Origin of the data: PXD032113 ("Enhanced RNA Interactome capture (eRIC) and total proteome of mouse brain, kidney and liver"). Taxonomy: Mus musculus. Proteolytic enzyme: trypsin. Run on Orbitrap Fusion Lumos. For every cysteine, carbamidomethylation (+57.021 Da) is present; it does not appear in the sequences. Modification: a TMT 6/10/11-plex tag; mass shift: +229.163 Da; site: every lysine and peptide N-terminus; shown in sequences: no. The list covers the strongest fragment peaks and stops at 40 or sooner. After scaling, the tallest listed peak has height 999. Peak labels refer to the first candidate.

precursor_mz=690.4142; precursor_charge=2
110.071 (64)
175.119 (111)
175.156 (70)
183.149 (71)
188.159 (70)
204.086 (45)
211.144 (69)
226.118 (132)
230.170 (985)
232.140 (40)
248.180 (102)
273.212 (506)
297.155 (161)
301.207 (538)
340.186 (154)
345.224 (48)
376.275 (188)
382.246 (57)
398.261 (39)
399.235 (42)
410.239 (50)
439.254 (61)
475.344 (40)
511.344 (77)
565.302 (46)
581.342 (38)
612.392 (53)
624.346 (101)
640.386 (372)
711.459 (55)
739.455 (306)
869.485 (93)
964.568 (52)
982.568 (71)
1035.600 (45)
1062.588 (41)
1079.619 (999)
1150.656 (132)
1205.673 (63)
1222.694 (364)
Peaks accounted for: {"y1": 175.119, "y2": 232.140, "y3": 345.224, "y8": 869.485, "y9": 982.568, "y10": 1079.619, "b1": 301.207, "b2": 398.261, "b3": 511.344, "b4": 640.386, "b5": 739.455, "b7": 964.568, "b8": 1035.600, "y4-NH3": 399.235, "y6-NH3": 624.346, "y10-NH3": 1062.588, "a1": 273.212, "a4": 612.392, "a5": 711.459, "int(PL-CO)": 183.149, "int(PL)": 211.144, "int(PQ)": 226.118, "int(PQA)": 297.155, "int(PLE)": 340.186, "int(PQAL)": 410.239, "int(PLEV)": 439.254, "cleaved tag": 230.170}
Leading candidate: APLEVPQALGR
Probability correct: 99%
Modifications: only the fixed ones; Elemental formula: C59[13C]4H107N16[15N]O17; Calculated mass: 1378.8135 Da; Explained intensity: 80%; Cleavages seen: 9 of 10; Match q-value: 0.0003; Protein's organism: Mus musculus